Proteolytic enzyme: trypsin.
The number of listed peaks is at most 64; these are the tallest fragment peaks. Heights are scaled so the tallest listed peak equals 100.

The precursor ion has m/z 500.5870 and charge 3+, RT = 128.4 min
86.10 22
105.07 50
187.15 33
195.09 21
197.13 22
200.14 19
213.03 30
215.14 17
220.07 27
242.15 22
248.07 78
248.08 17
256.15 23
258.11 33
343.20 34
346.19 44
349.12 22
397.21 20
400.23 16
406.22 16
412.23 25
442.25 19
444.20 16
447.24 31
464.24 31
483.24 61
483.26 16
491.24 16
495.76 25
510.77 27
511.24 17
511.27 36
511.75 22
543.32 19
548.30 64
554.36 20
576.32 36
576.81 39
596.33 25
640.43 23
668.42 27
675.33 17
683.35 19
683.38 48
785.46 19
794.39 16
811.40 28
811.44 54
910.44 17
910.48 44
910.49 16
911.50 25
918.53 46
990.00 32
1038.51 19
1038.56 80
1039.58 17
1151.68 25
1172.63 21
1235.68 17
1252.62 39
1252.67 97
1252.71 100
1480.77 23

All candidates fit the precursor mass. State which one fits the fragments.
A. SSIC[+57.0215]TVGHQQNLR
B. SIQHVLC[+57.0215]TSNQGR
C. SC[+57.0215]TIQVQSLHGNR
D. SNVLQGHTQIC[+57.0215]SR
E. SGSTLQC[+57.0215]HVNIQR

(C)
The matched b and y ions number 0 for A, 0 for B, 12 for C, 1 for D and 0 for E.

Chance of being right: 0.99
Peak identities: 86.10 imm L/I, 220.07 a2, 248.07 b2, 343.20 int TIQ, 346.19 y3, 349.12 b3, 397.21 y7-18^2, 406.22 y7^2, 444.20 b4-18, 447.24 y8-17^2, 483.24 y4, 510.77 y9-18^2, 511.27 y9-17^2, 576.32 y10^2, 596.33 y5, 683.35 y6, 794.39 y7-17, 811.44 y7, 910.49 y8, 1038.56 y9, 1151.68 y10, 1235.68 y11-17, 1252.67 y11